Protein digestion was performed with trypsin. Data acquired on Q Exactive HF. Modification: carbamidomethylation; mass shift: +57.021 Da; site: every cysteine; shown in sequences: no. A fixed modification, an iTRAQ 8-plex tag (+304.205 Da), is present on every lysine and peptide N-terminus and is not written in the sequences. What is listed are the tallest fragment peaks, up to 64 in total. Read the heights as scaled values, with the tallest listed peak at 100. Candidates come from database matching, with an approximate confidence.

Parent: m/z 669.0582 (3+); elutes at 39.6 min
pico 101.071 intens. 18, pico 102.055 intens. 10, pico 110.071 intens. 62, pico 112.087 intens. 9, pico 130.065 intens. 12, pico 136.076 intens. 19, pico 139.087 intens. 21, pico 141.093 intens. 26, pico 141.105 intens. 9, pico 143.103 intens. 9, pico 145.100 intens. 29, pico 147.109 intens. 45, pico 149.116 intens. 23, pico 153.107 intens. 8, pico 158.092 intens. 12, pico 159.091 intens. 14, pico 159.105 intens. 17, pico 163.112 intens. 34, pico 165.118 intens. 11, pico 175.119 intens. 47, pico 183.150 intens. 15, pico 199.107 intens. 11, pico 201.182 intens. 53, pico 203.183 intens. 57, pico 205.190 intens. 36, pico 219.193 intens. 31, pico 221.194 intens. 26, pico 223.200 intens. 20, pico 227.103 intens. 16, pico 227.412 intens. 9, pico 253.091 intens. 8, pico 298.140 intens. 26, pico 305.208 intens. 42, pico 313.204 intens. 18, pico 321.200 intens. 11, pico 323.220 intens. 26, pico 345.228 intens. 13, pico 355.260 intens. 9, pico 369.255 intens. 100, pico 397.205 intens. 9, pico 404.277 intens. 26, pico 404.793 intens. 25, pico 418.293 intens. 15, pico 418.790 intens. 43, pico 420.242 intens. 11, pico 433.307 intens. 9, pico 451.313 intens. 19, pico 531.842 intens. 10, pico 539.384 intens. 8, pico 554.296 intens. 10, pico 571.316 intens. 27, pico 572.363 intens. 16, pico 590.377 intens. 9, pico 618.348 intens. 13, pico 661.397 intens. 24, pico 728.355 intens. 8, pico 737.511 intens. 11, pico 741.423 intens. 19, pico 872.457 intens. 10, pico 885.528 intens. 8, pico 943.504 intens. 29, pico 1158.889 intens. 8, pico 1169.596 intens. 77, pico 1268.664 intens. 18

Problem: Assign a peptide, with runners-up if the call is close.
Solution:
1. KVPEAMGLPEAVR [99%]

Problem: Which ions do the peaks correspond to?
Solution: 102.055 (imm E), 112.087 (imm R-NH3), 158.092 (y1-NH3+), 175.119 (y1+), 298.140 (int PEA), 345.228 (y3+), 369.255 (b1++), 397.205 (int VPEA), 418.790 (b2++), 531.842 (b4++), 554.296 (y5-NH3+), 571.316 (y5+), 661.397 (b7++), 737.511 (b1+), 741.423 (y7+), 872.457 (y8+), 943.504 (y9+), 1169.596 (y11+), 1268.664 (y12+)

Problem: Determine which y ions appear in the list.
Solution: y1, y3, y5, y7, y8, y9, y11 and y12.